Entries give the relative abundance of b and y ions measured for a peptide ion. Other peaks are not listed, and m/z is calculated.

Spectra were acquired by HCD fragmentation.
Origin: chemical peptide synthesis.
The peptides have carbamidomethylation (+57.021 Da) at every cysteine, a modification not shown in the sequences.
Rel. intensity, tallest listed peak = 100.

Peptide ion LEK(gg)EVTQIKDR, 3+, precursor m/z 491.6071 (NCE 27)
175.1190 10 y1
209.6241 1 y3++
243.1339 23 b2
266.1661 3 y4++
290.1459 5 y2
330.1954 3 y5++
380.7192 13 y6++
407.7189 3 b6++
418.2408 20 y3
430.2534 11 y7++
471.7482 2 b7++
494.7747 28 y8++
531.3250 20 y4
614.3144 5 b4
615.8437 100 y9++
649.8512 2 b10++
659.3835 13 y5
680.3650 54 y10++
713.3828 5 b5
760.4312 13 y6
814.4305 4 b6
859.4996 7 y7
942.4891 4 b7
988.5422 4 y8

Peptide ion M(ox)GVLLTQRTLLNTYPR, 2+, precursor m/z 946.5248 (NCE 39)
175.1190 92 y1
205.0641 35 b2
272.1717 87 y2
304.1326 81 b3
417.2166 19 b4
435.2350 34 y3
536.2827 16 y4
567.3250 15 y9++
631.3484 32 b6
650.3256 39 y5
681.8781 13 y11++
738.4201 15 y12++
763.4097 35 y6
873.0071 100 y15++
876.4938 34 y7
977.5414 69 y8

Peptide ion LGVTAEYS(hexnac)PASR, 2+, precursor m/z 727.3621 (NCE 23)
171.1128 18 b2
175.1190 6 y1
262.1510 6 y2
270.1812 54 b3
371.2289 59 b4
430.2408 96 y4
442.2660 59 b5
571.3086 62 b6
592.7751 10 y9++
720.3522 71 y5
734.3719 41 b7
883.4156 100 y6
1012.4582 92 y7
1083.4952 82 y8
1184.5430 77 y9
1340.6328 2 y11

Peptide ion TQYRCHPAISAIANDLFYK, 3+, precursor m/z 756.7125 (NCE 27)
147.1128 9 y1
230.1135 3 b2
310.1761 13 y2
423.6874 23 b6++
457.2445 9 y3
472.2138 13 b7++
507.7323 100 b8++
564.2744 47 b9++
570.3286 12 y4
607.7904 25 b10++
643.3090 32 b11++
685.3555 2 y5
699.8510 28 b12++
711.8850 15 y13++
735.3695 15 b13++
799.3985 12 y6
846.3676 68 b6
849.9045 38 b15++
870.4356 31 y7
906.4465 17 b16++
979.9807 12 b17++
983.5197 25 y8
1014.4574 3 b8
1020.0120 3 y17++
1054.5568 20 y9
1061.5123 7 b18++
1127.5415 2 b9
1141.5887 55 y10
1254.6729 27 y11
1325.7100 3 y12
1422.7627 6 y13

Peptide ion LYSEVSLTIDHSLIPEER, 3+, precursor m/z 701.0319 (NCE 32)
175.1190 18 y1
277.1547 36 b2
304.1616 29 y2
364.1867 9 b3
433.2041 2 y3
490.7616 11 y8++
493.2293 3 b4
530.2569 100 y4
548.2751 11 y9++
604.8171 7 y10++
643.3409 35 y5
655.3409 25 y11++
711.8830 20 y12++
755.3990 55 y13++
756.4250 20 y6
804.9332 33 y14++
843.4570 40 y7
869.4545 18 y15++
899.4671 5 b16++
912.9705 98 y16++
980.5160 41 y8
994.5022 17 y17++
1095.5430 42 y9
1208.6270 23 y10
1309.6747 25 y11
1422.7587 5 y12
1509.7908 8 y13

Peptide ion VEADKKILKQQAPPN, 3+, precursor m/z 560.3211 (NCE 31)
133.0608 20 y1
229.1183 36 b2
230.1135 61 y2
300.1554 2 b3
327.1663 100 y3
392.7318 3 b7++
398.2034 3 y4
415.1823 5 b4
513.3213 2 b9++
543.2773 3 b5
568.8430 4 y10++
577.3506 5 b10++
632.8904 7 y11++
641.3799 7 b11++
671.3723 4 b6
676.8984 79 b12++
690.4039 8 y12++
725.4248 37 b13++
725.9225 55 y13++
782.4155 12 y7
784.4564 5 b7
790.4437 15 y14++
895.4996 3 y8

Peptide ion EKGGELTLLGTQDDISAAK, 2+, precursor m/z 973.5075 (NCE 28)
218.1499 6 y2
289.1870 6 y3
376.2191 34 y4
489.3031 22 y5
501.2303 14 b5
604.3301 17 y6
614.3144 18 b6
715.3621 6 b7
828.4462 20 b8
941.5302 50 b9
948.4633 16 y9
1005.4847 100 y10
1118.5688 45 y11
1231.6528 25 y12
1332.7006 24 y13
1445.7845 17 y14

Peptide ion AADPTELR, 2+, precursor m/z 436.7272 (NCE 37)
143.0815 40 b2
175.1190 20 y1
258.1085 7 b3
288.2030 39 y2
308.1767 20 y5++
417.2456 13 y3
518.2933 40 y4
615.3461 100 y5
730.3730 8 y6
801.4101 2 y7

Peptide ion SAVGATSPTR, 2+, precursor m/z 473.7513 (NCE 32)
159.0764 23 b2
175.1190 4 y1
258.1448 7 b3
315.1663 2 b4
373.2194 7 y3
386.2034 2 b5
394.7167 4 y8++
460.2514 14 y4
561.2991 30 y5
632.3362 18 y6
671.3359 6 b8
689.3577 100 y7
788.4261 15 y8

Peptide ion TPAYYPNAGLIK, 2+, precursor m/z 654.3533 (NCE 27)
147.1128 9 y1
199.1077 29 b2
260.1969 7 y2
270.1448 40 b3
356.7213 2 y7++
373.2809 1 y3
430.3024 4 y4
433.2082 30 b4
438.2529 7 y8++
501.3395 3 y5
555.3031 2 y10++
596.2715 16 b5
603.8295 70 y11++
615.3824 3 y6
712.4352 100 y7
875.4985 62 y8
935.4258 4 b9
1038.5619 40 y9
1048.5098 5 b10
1109.5990 36 y10
1161.5939 3 b11
1206.6517 2 y11

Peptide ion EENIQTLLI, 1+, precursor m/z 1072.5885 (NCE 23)
259.0925 2 b2
373.1354 11 b3
459.3177 2 y4
486.2195 17 b4
587.3763 16 y5
614.2780 21 b5
700.4603 3 y6
715.3257 35 b6
828.4098 100 b7
941.4938 91 b8

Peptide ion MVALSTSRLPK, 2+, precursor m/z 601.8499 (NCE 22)
147.1128 2 y1
231.1162 52 b2
244.1656 62 y2
302.1533 65 b3
357.2496 5 y3
415.2374 24 b4
451.2769 19 y8++
486.7955 89 y9++
502.2694 5 b5
513.3508 5 y4
536.3297 23 y10++
600.3828 16 y5
701.4304 32 y6
788.4625 100 y7
846.4502 14 b8
901.5466 38 y8
959.5342 76 b9
972.5837 82 y9

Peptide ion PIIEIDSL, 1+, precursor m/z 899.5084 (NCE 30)
211.1441 66 b2
219.1339 5 y2
324.2282 36 b3
334.1609 4 y3
447.2449 3 y4
453.2708 100 b4
566.3548 18 b5
576.2875 4 y5
681.3818 19 b6
689.3716 3 y6
768.4138 5 b7

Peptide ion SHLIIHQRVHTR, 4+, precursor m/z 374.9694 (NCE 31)
175.1190 44 y1
207.1164 22 y3++
225.0982 58 b2
276.1666 10 y2
311.8424 37 y7+++
329.1945 2 b8+++
334.7012 7 y5++
338.1823 53 b3
349.5370 11 y8+++
387.2318 7 y9+++
398.7305 78 y6++
413.2256 9 y3
424.9264 9 y10+++
451.2664 25 b4
467.2599 100 y7++
470.6127 5 y11+++
512.2939 11 y4
523.8019 82 y8++
564.3504 5 b5
580.3440 35 y9++
636.8860 6 y10++